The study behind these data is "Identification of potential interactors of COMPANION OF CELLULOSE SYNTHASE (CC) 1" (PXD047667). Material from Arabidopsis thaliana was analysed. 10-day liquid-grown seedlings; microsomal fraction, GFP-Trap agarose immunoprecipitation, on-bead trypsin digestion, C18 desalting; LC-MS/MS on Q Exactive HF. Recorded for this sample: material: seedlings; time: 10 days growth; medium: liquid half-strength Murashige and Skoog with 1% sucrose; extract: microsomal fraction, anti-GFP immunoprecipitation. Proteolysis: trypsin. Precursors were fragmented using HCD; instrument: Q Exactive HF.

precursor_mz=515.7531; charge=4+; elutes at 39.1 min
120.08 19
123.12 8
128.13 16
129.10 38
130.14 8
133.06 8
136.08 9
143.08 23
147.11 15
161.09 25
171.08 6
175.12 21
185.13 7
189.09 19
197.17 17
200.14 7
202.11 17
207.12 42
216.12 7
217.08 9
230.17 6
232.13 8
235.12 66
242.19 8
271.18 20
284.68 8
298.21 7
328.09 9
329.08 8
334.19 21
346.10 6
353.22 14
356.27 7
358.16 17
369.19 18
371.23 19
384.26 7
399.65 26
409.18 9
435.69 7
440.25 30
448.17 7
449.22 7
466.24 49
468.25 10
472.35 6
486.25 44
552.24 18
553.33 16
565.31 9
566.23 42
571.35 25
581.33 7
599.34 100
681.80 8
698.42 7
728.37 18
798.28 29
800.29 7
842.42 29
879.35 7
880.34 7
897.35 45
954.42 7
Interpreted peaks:
y1	133.06
y2	232.13
b4-NH3(2+)	235.12
b2	242.19
internal-VPH	334.19
b3-H2O	353.22
internal-LED	358.16
y3	369.19
b3	371.23
internal-PSSH	409.18
y4-NH3	449.22
y4	466.24
b4-H2O	468.25
b4	486.25
y5	565.31
a5	571.35
b5-H2O	581.33
b5	599.34
y12(2+)	681.80
b6	698.42
y8	954.42
Peptide call: KLEDIVPSSHNC(cam)DVPHVN
Conf.: 0.99
Modified residues: carbamidomethylation on C12
Monoisotopic mass: 2058.9793 Da
Bonds covered: 11 of 17
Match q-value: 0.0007
Termini: one end was not made by the enzyme